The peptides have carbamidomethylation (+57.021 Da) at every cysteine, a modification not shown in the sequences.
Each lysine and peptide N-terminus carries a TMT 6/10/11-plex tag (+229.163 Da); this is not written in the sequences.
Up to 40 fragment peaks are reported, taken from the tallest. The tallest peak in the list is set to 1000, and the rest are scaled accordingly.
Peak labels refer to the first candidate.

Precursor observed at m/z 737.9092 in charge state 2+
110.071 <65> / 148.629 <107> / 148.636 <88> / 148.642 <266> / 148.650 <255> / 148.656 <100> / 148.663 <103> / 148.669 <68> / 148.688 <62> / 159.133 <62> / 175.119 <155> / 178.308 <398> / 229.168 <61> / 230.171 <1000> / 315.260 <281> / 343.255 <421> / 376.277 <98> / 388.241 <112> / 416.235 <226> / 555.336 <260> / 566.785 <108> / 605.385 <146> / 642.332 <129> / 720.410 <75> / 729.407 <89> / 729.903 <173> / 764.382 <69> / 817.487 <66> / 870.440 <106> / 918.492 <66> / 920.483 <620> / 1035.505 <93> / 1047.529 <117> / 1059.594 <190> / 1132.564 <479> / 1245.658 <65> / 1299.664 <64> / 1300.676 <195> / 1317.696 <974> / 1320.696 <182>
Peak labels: 230.171 -> whole tag; 376.277 -> y1; 388.241 -> a2; 416.235 -> b2; 605.385 -> y3; 642.332 -> b4; 720.410 -> y4; 729.407 -> precursor-NH3²⁺; 870.440 -> b6; 1059.594 -> y7
Assignment: GEPEIDTQK
P(correct): 0.90
PTMs: only the fixed ones
Elemental formula: C58[13C]8H109N13[15N]2O22
Calculated mass: 1473.8081 Da
Explained intensity: 26%
Measured neutral mass: 1473.804 Da
Stretches of unproven order: G1-E2, P3-E4, T7-Q8

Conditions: The analysed material came from Arabidopsis thaliana. Experimental condition: strain: Col-4; material: seedlings; genotype: wild type; medium: half-strength Murashige and Skoog, 1% sucrose, agar; fraction: 5. Protease: trypsin. Instrument and fragmentation method: Orbitrap Fusion Lumos, HCD.